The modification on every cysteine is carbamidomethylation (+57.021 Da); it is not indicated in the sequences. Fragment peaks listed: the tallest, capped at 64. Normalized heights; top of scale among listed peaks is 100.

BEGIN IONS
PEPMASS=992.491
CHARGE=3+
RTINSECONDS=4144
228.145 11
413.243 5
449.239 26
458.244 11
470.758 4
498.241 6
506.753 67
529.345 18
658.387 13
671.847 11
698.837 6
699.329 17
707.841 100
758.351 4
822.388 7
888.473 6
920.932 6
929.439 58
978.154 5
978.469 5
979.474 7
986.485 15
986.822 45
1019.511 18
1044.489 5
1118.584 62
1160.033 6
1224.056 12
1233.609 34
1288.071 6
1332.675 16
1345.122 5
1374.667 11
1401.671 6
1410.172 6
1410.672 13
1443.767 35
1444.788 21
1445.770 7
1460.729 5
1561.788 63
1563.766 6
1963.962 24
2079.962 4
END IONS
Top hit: RAPMLGRDDLSSDTQVDVMTEEQLLR (prob. 0.99)
Modified residues: none | Formula: C122H207N37O45S2 | Monoisotopic mass: 2974.4488 Da | Matched intensity: 84% | From protein: DNA-directed RNA polymerase subunit omega (rpoZ, A0A1I7N1Q8) | Measured neutral mass: 2974.451 Da
Marked peaks: b2 (228.145); b8²⁺ (449.239); b9-NH3²⁺ (498.241); b9²⁺ (506.753); y4 (529.345); y5 (658.387); b13-H2O²⁺ (698.837); b13-NH3²⁺ (699.329); b13²⁺ (707.841); b14²⁺ (758.351); b15²⁺ (822.388); y7 (888.473); b17-NH3²⁺ (920.932); b17²⁺ (929.439); precursor-H2O³⁺ (986.485); precursor-NH3³⁺ (986.822); y8 (1019.511); b19²⁺ (1044.489); y9 (1118.584); b22²⁺ (1224.056); y10 (1233.609); b23²⁺ (1288.071); y11 (1332.675); y24²⁺ (1374.667); y25-NH3²⁺ (1401.671); y25²⁺ (1410.172); y25²⁺+i (1410.672); y12 (1460.729); y13 (1561.788); y17 (1963.962)

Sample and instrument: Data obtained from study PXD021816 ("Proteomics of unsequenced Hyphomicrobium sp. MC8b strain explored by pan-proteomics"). organism=Hyphomicrobium sp. MC8b. Cell pellets lysed in LDS buffer with bead beating; short SDS-PAGE, single gel band in-gel trypsin digestion; nanoLC C18 90-min gradient on Q Exactive HF, Top20 data-dependent HCD, label-free quantification. Conditions of this sample: strain: MC8b; material: cells; medium: mineral minimal medium; time: exponential phase; genome: PRJEB40967. enzyme=trypsin. Instrument of acquisition: Q Exactive HF.